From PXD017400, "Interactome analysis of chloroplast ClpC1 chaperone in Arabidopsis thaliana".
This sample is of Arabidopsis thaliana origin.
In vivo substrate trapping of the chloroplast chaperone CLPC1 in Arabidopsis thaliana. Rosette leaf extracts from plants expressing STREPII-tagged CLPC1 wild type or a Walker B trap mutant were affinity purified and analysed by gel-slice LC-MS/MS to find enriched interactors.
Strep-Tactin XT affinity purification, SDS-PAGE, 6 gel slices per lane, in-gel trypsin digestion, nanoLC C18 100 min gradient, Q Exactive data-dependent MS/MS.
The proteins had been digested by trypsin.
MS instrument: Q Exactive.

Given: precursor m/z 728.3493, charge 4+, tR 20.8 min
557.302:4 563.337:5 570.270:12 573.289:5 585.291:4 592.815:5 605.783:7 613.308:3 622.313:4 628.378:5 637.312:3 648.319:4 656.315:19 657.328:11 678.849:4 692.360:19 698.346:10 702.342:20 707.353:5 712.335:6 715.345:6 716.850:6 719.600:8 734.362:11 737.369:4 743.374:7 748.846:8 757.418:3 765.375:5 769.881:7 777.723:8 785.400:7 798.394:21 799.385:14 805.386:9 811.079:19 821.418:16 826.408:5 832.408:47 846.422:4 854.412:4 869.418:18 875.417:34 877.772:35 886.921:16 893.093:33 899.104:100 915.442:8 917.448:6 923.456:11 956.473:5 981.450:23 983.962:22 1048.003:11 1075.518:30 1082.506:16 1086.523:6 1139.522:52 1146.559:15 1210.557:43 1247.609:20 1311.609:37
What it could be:
- SQAETGEIKGHYLNATAGTC(+57.02)EEM(+15.99)IKR	about even
- SQAETGEIKGHYLNATAGTC(+57.02)EEM(+15.99)LKR	about even
Ion assignments (top candidate): 563.34 is y4, 821.42 is y6, 981.45 is y7, 1082.51 is y8, 1139.52 is y9, 570.27 is y9(2+), 1210.56 is y10, 605.78 is y10(2+), 1311.61 is y11, 656.32 is y11(2+), 748.85 is y13(2+), 805.39 is y14(2+), 886.92 is y15(2+), 637.31 is y16(3+), 983.96 is y17(2+), 1048.00 is y18(2+), 832.41 is y22(3+), 875.42 is y23(3+), 899.10 is y24(3+), 628.38 is y5-CH4SO, 757.42 is y6-CH4SO, 917.45 is y7-CH4SO, 1075.52 is y9-CH4SO, 1146.56 is y10-CH4SO, 1247.61 is y11-CH4SO, 716.85 is y13-CH4SO(2+), 956.47 is b19-H2O(2+)